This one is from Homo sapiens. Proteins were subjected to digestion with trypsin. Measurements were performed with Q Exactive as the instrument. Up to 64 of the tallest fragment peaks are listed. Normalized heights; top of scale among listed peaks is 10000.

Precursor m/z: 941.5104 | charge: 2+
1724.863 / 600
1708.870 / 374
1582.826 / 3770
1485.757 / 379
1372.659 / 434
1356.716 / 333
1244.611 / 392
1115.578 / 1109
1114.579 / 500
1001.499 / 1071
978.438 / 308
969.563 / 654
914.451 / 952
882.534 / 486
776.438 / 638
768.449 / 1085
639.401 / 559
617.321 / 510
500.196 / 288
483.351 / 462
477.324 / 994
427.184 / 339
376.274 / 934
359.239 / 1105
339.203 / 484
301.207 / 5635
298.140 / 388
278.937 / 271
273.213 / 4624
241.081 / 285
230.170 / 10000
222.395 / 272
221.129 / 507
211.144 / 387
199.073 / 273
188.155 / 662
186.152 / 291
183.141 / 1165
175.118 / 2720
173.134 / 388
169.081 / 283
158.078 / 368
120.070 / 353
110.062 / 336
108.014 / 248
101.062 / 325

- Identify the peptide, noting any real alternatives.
  [TMT6plex]-APLQELSPAEEEALR 0.99

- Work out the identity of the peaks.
  230.170 cleaved tag, 301.207 b1, 273.213 a1, 175.118 y1, 359.239 y3, 768.449 b5, 1001.499 y9, 914.451 y8, 639.401 b4, 617.321 y5, 1114.579 y10, 339.203 int(PLQ), 483.351 a3, 298.140 int(PAE), 427.184 int(PAEE)